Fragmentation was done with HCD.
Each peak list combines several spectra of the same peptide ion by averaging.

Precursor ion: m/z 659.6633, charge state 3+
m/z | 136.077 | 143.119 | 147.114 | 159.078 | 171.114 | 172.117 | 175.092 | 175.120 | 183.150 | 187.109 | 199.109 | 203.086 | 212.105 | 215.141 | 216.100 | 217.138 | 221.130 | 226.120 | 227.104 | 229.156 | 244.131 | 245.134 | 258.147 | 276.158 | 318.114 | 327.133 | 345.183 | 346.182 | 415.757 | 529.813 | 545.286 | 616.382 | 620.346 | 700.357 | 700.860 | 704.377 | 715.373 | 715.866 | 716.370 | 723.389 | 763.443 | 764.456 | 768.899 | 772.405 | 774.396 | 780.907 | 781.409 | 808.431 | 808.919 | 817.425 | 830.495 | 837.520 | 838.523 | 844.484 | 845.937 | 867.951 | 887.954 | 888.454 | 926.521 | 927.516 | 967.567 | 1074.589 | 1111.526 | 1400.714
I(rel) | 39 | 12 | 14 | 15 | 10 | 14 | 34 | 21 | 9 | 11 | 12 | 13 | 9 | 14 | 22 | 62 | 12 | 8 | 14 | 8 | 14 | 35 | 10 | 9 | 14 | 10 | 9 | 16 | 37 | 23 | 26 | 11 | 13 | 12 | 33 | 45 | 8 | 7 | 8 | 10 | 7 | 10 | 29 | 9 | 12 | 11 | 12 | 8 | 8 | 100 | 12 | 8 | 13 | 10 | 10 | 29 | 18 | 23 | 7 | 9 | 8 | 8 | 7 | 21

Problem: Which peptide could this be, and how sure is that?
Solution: SAGLTFPN[Deamidated]DFYFLAERK
Est. probability: 95%

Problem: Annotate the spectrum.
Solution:
147.114	y1
616.382	y5
763.443	y6
926.521	y7
1400.714	y11
700.860	y11^2
774.396	y12^2
159.078	b2
216.100	b3
136.077	Imm-Y
927.516	y7 isotope

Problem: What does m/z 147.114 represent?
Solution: m/z 147.114 represents y1, namely the last residue (K), charge 1+.

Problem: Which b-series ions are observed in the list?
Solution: b2 and b3.